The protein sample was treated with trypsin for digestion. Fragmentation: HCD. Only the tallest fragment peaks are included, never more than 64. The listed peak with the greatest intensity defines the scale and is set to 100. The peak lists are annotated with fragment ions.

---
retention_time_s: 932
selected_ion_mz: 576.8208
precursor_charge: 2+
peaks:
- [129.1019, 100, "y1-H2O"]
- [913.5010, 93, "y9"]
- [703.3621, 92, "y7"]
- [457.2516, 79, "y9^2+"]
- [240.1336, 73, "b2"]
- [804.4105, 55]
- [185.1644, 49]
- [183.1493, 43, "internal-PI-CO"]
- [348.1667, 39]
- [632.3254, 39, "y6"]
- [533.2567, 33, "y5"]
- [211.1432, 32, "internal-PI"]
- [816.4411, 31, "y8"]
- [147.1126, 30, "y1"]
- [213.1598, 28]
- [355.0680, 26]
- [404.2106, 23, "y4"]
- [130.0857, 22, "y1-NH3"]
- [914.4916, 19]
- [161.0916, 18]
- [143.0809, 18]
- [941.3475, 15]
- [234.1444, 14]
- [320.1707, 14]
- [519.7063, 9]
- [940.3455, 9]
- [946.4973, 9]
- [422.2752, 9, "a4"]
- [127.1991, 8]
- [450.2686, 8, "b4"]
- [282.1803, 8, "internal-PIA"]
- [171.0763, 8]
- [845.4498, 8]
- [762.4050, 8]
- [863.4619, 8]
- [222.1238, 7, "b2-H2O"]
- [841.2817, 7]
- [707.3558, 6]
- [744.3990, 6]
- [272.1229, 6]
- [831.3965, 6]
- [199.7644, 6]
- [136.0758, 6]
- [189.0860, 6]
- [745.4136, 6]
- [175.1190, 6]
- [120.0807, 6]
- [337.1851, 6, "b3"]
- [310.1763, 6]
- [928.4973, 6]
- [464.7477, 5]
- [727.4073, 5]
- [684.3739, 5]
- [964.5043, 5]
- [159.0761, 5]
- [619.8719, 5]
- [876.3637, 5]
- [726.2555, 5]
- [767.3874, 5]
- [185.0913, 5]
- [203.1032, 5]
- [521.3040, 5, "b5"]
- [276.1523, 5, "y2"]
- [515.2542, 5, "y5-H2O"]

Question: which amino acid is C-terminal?
K = lysine.

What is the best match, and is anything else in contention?
[Gln->pyro-Glu]-QKPIAVEGAEK (90%)

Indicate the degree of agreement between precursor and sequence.
The theoretical value, m/z 576.8166, yields a relative error of +7.3 ppm.

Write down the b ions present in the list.
b2, b3, b4 and b5.

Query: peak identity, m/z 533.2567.
The peak at m/z 533.2567 is the ion y5, which here means the last 5 residues (EGAEK), charge 1+.

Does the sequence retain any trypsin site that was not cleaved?
No, none.